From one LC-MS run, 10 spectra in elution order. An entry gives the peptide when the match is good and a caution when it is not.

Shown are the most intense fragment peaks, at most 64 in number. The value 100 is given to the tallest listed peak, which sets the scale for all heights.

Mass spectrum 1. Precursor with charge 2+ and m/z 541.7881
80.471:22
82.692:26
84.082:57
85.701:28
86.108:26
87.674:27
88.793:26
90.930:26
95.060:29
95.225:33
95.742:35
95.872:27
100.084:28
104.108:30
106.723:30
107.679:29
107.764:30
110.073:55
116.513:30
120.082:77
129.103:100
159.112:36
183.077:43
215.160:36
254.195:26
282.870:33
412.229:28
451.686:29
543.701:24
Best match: unidentified

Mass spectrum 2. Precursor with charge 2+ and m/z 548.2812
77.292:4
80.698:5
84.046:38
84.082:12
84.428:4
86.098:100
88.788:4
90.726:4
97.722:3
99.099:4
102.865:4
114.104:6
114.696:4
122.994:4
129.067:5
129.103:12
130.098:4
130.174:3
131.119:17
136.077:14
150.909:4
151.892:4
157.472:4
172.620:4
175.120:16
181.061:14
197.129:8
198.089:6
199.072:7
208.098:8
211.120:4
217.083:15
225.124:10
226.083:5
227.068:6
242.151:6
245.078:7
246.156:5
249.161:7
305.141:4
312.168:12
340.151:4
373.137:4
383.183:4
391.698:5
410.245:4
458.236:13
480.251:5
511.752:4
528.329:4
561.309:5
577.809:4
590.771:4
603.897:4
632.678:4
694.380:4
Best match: unassigned

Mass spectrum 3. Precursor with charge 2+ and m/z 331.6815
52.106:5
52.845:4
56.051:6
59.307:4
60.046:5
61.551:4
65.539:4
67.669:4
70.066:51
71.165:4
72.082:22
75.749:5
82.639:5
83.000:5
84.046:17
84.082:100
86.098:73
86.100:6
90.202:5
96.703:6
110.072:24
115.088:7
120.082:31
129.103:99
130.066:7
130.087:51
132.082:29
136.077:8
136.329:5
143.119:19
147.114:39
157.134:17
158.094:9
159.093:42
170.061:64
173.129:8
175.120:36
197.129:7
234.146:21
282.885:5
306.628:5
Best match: unidentified

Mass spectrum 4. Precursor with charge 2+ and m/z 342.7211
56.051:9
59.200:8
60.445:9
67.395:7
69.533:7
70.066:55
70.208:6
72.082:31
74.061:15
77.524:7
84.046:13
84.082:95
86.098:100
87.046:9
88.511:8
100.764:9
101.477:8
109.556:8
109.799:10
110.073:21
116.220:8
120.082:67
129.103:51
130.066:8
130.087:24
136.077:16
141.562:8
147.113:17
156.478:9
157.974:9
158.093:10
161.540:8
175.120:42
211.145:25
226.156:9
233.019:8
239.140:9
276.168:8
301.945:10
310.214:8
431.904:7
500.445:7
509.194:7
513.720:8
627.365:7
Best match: unknown

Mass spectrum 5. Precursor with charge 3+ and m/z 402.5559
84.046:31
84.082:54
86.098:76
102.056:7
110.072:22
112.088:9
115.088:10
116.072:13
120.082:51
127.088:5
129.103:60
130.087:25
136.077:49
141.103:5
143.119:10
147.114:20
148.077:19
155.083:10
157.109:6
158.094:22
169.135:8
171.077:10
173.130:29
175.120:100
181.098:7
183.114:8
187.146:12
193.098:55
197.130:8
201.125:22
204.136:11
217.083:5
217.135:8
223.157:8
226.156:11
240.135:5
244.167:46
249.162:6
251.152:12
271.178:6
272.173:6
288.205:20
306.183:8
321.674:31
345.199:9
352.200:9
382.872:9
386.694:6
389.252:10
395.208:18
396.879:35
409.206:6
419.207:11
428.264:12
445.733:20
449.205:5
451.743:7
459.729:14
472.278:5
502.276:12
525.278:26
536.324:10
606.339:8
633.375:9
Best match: unidentified

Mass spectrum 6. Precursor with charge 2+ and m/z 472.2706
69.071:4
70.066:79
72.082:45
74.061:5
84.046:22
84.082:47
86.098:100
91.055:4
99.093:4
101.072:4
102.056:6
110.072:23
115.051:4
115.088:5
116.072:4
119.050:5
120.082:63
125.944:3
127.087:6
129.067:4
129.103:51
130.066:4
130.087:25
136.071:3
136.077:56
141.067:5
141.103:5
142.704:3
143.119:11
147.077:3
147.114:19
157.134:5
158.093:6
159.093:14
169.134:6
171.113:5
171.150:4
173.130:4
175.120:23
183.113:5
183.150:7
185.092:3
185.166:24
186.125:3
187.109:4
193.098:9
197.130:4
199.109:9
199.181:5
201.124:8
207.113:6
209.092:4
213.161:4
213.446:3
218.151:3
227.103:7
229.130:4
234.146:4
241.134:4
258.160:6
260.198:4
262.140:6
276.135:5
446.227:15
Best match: no peptide assigned

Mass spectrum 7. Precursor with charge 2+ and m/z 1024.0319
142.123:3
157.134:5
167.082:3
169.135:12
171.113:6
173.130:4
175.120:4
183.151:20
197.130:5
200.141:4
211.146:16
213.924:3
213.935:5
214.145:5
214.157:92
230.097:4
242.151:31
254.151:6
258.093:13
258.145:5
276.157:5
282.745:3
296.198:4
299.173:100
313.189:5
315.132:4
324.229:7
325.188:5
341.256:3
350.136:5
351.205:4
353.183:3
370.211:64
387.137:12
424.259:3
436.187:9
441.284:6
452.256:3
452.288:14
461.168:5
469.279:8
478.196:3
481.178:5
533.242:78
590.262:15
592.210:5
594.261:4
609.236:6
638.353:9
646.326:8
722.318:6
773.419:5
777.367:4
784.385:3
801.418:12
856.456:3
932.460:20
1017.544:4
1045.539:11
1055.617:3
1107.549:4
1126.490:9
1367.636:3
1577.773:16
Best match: no peptide assigned

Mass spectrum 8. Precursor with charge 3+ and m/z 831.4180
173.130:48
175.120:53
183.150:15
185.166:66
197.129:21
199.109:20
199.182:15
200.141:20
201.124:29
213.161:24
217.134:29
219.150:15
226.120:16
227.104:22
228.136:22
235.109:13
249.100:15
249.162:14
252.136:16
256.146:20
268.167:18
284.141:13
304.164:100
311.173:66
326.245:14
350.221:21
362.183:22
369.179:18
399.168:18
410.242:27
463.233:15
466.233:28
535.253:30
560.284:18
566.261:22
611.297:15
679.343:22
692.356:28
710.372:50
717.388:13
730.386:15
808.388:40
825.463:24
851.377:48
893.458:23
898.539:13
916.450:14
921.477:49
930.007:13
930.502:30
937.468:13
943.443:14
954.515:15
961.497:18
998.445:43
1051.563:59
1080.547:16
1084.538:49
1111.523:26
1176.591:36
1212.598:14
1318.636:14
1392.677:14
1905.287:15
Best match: no peptide assigned

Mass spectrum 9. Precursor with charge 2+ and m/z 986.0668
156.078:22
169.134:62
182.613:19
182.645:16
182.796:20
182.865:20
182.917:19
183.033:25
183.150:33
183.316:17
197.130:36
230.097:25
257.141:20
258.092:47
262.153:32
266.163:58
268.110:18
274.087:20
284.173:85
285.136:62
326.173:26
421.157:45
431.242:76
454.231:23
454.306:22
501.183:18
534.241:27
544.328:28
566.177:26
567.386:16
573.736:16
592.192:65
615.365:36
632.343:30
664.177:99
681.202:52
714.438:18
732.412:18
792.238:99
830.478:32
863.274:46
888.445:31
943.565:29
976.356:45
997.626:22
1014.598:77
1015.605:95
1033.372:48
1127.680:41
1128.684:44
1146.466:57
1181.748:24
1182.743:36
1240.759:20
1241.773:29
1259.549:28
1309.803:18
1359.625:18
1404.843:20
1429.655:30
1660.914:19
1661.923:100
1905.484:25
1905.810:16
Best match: VPIPC(cam)YLIALVVGALESR picked at isotope +1 (90%)
Monoisotopic mass: 1969.1071 Da
Fragment ions:
* 262.153 = y2+
* 632.343 = y6+
* 830.478 = y8+
* 943.565 = y9+
* 1014.598 = y10+
* 1127.680 = y11+
* 1240.759 = y12+
* 1660.914 = y15+
* 197.130 = b2+
* 169.134 = a2+
* 1015.605 = y10+ iso1
* 1128.684 = y11+ iso1
* 1241.773 = y12+ iso1
* 1661.923 = y15+ iso1

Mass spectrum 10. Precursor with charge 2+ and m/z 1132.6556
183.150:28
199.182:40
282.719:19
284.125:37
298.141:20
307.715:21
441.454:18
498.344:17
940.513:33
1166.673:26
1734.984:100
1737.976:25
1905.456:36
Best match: QALLQLC(cam)LLLC(cam)HRFPLIR (60%)
Fragment ions:
* 498.344 = y4+
* 940.513 = b8+
* 1166.673 = b10+

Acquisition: Organism(s): Homo sapiens. The study asks how knockdown of the Rho GTPase-activating protein srGAP1 changes the proteins secreted by MDA-MB-231 breast cancer cells, in relation to metastasis. Conditioned media from control and srGAP1 shRNA knockdown cells were compared by label-free proteomics, with three biological replicates each measured in technical duplicate. Sample conditions: strain: MDA-MB-231; material: conditioned medium (secretome); health: breast cancer; time: 48 h conditioning. The proteins underwent trypsin digestion. Acquisition instrument: Q Exactive HF.